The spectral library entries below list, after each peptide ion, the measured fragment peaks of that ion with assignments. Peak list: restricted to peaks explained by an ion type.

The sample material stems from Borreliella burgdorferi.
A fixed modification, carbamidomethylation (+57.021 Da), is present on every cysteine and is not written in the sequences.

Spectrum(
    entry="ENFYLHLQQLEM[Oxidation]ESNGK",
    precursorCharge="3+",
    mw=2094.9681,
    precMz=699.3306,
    x=[110.071, 120.081, 129.102, 130.086, 136.076, 147.113, 226.082, 244.093, 251.151, 373.151, 405.210, 534.253, 617.289, 681.289, 715.344, 746.333, 786.359, 810.332, 859.416, 899.441, 923.416, 1027.501, 1155.561],
    ab=[241, 787, 999, 195, 530, 360, 247, 277, 269, 166, 245, 130, 142, 320, 145, 264, 139, 336, 177, 192, 240, 239, 200],
    ann=["imm H", "imm F", "y1-H2O+", "y1-NH3+", "imm Y", "y1+", "b2-H2O+", "b2+", "LH internal", "b3-H2O+", "y4+", "y5+", "y6-CH4SO+", "y6+", "y12++", "y7-CH4SO+", "b6-H2O+", "y7+", "y8-CH4SO+", "b7-H2O+", "y8+", "b8-H2O+", "b9-H2O+"]
)
ID confidence: near certain, 99%

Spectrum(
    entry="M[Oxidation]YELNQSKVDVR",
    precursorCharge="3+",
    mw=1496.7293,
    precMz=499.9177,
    x=[101.071, 102.055, 136.076, 175.119, 257.162, 274.188, 283.112, 311.106, 389.215, 440.149, 473.260, 478.586, 488.284, 529.803, 585.319, 594.324, 603.281, 616.380, 703.412, 831.470, 945.513],
    ab=[42, 71, 130, 148, 40, 999, 152, 39, 110, 44, 78, 193, 228, 86, 83, 75, 39, 103, 239, 73, 83],
    ann=["imm Q", "imm E", "imm Y", "y1+", "y2-NH3+", "y2+", "a2+", "b2+", "y3+", "b3+", "y8++", "prec-CH4SO+++", "y4+", "y9++", "y10-H2O++", "y10++", "b5-CH4SO+", "y5+", "y6+", "y7+", "y8+"]
)
ID confidence: near certain, 99%